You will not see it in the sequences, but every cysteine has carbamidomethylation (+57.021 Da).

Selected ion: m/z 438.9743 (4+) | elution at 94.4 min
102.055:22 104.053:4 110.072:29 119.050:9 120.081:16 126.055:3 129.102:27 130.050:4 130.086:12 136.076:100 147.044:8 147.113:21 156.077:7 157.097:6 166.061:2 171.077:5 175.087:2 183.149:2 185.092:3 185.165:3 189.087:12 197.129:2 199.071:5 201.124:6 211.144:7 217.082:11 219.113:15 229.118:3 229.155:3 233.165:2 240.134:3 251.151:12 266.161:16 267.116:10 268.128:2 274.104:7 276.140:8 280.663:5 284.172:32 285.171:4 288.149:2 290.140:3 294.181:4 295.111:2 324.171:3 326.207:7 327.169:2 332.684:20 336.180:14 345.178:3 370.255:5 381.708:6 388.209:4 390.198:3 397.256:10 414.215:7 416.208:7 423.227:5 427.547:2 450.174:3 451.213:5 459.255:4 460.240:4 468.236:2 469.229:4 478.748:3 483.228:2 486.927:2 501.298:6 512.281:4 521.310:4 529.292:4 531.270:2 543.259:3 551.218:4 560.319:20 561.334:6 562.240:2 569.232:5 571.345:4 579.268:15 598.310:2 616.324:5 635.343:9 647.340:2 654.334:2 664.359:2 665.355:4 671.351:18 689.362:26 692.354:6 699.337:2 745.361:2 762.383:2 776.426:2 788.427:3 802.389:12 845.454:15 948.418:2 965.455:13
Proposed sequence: YMRQISEGVEYIHK
P(correct): 99%
Mass error: +0.9 ppm | Matched intensity: 68% | Cleavages seen: 12 of 13 | From protein: Myosin light chain kinase, smooth muscle (MYLK, Q15746) | Organism: Homo sapiens | Precursor neutral mass: 1751.868 Da | Stretches of unproven order: Y1-M2
Marked peaks:
147.113 y1
284.172 y2
397.256 y3
560.319 y4
280.663 y4(2+)
689.362 y5
788.427 y6
845.454 y7
423.227 y7(2+)
531.270 y9(2+)
486.927 y12(3+)
295.111 b2
451.213 b3
579.268 b4
290.140 b4(2+)
692.354 b5
390.198 b6(2+)
965.455 b8
483.228 b8(2+)
129.102 y1-H2O
130.086 y1-NH3
266.161 y2-H2O
671.351 y5-H2O
336.180 y5-H2O(2+)
478.748 y8-H2O(2+)
562.240 b4-NH3
948.418 b8-NH3
267.116 a2
664.359 a5
157.097 internal-GV
189.087 internal-SE-CO
199.071 internal-SE-H2O
201.124 internal-IS
217.082 internal-SE
229.118 internal-VE
251.151 internal-IH
274.104 internal-SEG
288.149 internal-MR
414.215 internal-YIH
416.208 internal-MRQ
529.292 internal-MRQI
543.259 internal-EYIH
102.055 imm(E)
104.053 imm(M)
110.072 imm(H)
136.076 imm(Y)

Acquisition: The specimen is from Homo sapiens. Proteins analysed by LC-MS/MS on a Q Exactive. The sample: method: Q Exactive, LC-MS/MS. Enzyme: trypsin. Fragmentation = HCD.